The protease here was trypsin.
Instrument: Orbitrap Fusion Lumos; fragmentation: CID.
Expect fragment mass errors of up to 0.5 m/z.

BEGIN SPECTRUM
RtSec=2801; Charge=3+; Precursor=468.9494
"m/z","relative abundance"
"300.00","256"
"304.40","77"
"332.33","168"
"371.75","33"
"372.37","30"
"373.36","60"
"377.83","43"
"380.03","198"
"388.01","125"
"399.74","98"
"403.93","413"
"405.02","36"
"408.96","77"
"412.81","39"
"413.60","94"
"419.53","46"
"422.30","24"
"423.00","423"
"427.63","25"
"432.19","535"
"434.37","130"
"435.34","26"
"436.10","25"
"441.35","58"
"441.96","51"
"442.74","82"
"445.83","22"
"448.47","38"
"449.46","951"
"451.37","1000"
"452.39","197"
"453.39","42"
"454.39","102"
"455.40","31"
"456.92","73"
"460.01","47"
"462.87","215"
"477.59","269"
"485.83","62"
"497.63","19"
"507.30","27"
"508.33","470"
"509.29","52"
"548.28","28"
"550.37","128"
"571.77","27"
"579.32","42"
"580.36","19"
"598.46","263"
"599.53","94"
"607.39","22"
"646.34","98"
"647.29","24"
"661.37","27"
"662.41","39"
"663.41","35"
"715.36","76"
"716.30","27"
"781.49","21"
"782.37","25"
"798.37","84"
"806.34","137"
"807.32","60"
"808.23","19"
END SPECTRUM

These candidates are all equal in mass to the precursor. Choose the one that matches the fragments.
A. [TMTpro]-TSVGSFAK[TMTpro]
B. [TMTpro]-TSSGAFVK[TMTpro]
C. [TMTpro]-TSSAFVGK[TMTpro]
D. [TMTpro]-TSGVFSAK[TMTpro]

Answer C: [TMTpro]-TSSAFVGK[TMTpro]. Series b and y, matched ions: 2 for A, 5 for B, 9 for C and 3 for D.

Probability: 98%
Fragment matches: 399.74 b(5)++; 413.60 y(5)++; 434.37 y(1)-NH3; 435.34 y(1)-NH3 M+1; 449.46 b(6)++; 451.37 y(1); 452.39 y(1) M+1; 508.33 y(2); 509.29 y(2) M+1; 607.39 y(3); 798.37 b(5)